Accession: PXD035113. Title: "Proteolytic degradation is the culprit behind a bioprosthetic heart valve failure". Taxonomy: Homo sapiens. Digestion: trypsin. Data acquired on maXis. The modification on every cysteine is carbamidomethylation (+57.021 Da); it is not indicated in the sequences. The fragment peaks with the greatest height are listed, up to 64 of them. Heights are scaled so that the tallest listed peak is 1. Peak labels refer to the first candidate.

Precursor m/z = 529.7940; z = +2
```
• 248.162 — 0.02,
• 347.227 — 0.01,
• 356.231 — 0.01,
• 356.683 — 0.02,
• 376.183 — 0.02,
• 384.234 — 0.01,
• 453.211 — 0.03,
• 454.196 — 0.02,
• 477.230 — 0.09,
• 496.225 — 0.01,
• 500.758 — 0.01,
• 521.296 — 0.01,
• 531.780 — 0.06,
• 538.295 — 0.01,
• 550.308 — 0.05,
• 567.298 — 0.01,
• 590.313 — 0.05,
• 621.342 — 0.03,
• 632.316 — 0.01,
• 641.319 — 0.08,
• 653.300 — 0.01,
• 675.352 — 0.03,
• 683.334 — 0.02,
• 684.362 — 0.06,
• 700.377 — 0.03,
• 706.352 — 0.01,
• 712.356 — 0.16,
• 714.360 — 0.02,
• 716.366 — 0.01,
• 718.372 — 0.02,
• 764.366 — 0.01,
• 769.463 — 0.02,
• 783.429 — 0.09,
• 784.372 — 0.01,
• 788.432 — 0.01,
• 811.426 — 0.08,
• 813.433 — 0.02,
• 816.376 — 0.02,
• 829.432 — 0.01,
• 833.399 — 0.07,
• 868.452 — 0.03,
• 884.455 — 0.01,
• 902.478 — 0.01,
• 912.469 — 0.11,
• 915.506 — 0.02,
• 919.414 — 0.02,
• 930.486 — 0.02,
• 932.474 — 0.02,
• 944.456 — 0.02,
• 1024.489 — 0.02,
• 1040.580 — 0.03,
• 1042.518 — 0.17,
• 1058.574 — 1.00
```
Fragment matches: 248.162 is y2 +TK | 347.227 is y3 +V | 675.352 is y6 +PCA | 788.432 is y7 +I | 902.478 is y8 +N | 384.234 is b3 +RNI | 641.319 is b5 +PC | 712.356 is b6 +A | 356.683 is b6^2 | 811.426 is b7 +V | 912.469 is b8 +T | 884.455 is y8-H2O | 684.362 is a6 | 783.429 is a7 | 1058.574 is parent
Assignment: RNIPCAVTK (confidence 99%)
Mods: only the fixed ones
Elemental formula: C44H79N15O13S
Calculated mass: 1057.5702 Da
Cleavages seen: 7 of 8
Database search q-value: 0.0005
From protein: Complement component C6 (C6, P13671)
Position in protein: 495-503
Protein's organism: Homo sapiens
Measured neutral mass: 1057.573 Da
Peptide ends: one end was not made by the enzyme
Order taken from the database: P4-C5